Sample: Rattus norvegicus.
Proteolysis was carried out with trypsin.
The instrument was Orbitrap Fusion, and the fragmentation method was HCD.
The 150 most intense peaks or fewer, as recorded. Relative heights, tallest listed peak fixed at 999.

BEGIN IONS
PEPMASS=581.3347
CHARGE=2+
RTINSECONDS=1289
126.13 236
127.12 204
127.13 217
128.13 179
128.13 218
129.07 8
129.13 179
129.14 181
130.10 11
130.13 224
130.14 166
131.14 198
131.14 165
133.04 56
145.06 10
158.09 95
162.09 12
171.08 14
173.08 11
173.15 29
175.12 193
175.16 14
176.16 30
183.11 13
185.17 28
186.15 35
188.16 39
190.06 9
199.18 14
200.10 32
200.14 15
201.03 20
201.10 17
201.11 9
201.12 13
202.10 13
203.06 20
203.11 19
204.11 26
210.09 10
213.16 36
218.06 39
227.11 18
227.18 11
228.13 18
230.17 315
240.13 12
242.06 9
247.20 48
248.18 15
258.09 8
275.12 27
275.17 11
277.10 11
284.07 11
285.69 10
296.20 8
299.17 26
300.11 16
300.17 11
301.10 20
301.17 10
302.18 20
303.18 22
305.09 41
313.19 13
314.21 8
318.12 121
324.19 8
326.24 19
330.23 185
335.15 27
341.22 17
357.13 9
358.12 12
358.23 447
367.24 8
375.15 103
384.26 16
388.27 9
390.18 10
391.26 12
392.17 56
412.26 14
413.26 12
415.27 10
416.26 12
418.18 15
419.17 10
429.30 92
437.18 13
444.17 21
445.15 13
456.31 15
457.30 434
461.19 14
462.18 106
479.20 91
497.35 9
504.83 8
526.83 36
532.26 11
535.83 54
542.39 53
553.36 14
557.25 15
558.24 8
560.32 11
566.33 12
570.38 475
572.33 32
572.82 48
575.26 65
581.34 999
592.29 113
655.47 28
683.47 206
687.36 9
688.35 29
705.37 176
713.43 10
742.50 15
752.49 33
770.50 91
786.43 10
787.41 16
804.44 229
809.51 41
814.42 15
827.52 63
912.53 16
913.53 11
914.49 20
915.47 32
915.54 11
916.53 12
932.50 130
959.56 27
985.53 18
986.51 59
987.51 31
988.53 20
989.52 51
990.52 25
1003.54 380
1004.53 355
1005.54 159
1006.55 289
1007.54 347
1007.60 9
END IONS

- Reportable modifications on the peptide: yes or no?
  Yes, namely a TMT 6/10/11-plex tag on the N-terminus and carbamidomethylation on C7.

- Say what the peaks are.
  * 581.34 = precursor^2
* 570.38 = b3
* 358.23 = b1
* 457.30 = b2
* 230.17 = whole tag
* 126.13 = tag reporter
* 804.44 = y7
* 130.13 = tag reporter
* 128.13 = tag reporter
* 127.13 = tag reporter
* 683.47 = b4
* 127.12 = tag reporter
* 131.14 = tag reporter
* 175.12 = y1
* 330.23 = a1
* 129.14 = tag reporter
* 128.13 = tag reporter
* 129.13 = tag reporter
* 705.37 = y6
* 130.14 = tag reporter
* 131.14 = tag reporter
* 318.12 = y2-17
* 592.29 = y5
* 462.18 = y4-17
* 375.15 = y3-17
* 158.09 = y1-17
* 429.30 = a2
* 479.20 = y4
* 770.50 = b5
* 575.26 = y5-17
* 827.52 = b6
* 392.17 = y3
* 133.04 = imm(C(cam))
* 542.39 = a3
* 572.82 = precursor-17^2
* 809.51 = b6-18
* 305.09 = int. SGC[Carbamidomethyl]
* 218.06 = int. GC[Carbamidomethyl]
* 213.16 = int. VL
* 752.49 = b5-18
* 572.33 = precursor-18^2
* 688.35 = y6-17
* 185.17 = int. VL-28
* 655.47 = a4
* 335.15 = y2
* 326.24 = int. VLL
* 787.41 = y7-17
* 418.18 = int. LSGC[Carbamidomethyl]
* 742.50 = a5
* 461.19 = y4-18
* 553.36 = b3-17
* 199.18 = int. LL-28
* 201.12 = int. LS
* 183.11 = int. LS-18
* 227.18 = int. LL
* 786.43 = y7-18
* 145.06 = int. SG
* 190.06 = int. GC[Carbamidomethyl]-28
* 687.36 = y6-18
* 314.21 = int. LLS
* 296.20 = int. LLS-18

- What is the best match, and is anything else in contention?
  [TMT6plex]-QVLLSGC[Carbamidomethyl]R
Confidence: 99%
Also possible: none found

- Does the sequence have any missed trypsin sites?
  Missed cleavages: none.

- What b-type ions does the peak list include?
  b1, b2, b3, b4, b5 and b6.

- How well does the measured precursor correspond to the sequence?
  Referenced to the computed m/z of 581.3342, the error is +0.8 ppm.

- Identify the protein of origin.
  1-phosphatidylinositol 4,5-bisphosphate phosphodiesterase beta-1 (Plcb1, P10687), residues 351 to 358 (other genes whose proteins hold it: 1).